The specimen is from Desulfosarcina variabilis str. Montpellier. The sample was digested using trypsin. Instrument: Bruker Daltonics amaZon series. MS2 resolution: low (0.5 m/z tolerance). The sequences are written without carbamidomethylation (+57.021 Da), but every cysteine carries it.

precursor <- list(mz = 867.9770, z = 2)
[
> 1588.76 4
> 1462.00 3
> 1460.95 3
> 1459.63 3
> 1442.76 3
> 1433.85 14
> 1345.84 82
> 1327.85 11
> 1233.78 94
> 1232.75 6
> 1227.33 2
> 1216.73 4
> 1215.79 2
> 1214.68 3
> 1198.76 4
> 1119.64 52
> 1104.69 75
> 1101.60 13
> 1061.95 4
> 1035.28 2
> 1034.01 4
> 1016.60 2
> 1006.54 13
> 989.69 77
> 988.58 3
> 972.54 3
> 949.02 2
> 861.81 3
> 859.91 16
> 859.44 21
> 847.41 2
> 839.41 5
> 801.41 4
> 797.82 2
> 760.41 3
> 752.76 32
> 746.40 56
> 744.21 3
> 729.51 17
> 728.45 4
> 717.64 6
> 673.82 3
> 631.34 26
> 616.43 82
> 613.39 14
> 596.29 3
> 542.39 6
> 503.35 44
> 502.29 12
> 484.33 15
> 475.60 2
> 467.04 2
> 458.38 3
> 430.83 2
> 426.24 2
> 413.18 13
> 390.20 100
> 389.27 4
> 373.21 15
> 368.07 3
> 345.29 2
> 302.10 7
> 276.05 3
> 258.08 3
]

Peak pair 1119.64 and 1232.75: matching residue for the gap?
Spacing 113.11 -> leucine or isoleucine (L/I), residue mass 113.08.

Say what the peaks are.
390.20 y3, 503.35 y4, 616.43 y5, 729.51 y6, 989.69 y8, 1104.69 y9, 1233.78 y10, 1433.85 y12, 717.64 y12++, 752.76 y13++, 302.10 b3, 389.27 b4, 502.29 b5, 631.34 b6, 746.40 b7, 1006.54 b9, 1119.64 b10, 1232.75 b11, 1345.84 b12, 1588.76 b14, 373.21 y3-NH3, 972.54 y8-NH3, 1216.73 y10-NH3, 484.33 b5-H2O, 613.39 b6-H2O, 728.45 b7-H2O, 988.58 b9-H2O, 1101.60 b10-H2O, 1214.68 b11-H2O, 1327.85 b12-H2O, 1442.76 b13-NH3, 859.91 p-NH3++

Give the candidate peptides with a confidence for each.
MVASLEDPYILINEK 99%